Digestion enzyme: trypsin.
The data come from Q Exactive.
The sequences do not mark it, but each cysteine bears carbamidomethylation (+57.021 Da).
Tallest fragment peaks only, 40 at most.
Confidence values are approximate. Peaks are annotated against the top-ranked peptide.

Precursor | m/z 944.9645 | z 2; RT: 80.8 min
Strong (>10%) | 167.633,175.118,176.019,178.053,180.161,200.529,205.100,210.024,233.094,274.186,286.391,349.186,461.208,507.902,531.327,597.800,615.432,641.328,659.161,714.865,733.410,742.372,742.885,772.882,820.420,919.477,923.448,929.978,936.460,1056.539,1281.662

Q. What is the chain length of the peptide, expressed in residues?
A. Residues: 16.

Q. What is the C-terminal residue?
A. Arginine, symbol R.

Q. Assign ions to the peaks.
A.
175.118  y(1)
274.186  y(2)
531.327  y(4)
820.420  y(7)
919.477  y(8)
1056.539  y(9)
1281.662  y(11)
641.328  y(11) 2+
714.865  y(12) 2+
233.094  b(2)
461.208  b(4)
205.100  a(2)
936.460  precursor-NH3 2+

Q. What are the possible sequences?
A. TMLDFPQHVSSDKEVR - high

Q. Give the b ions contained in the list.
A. b2 and b4.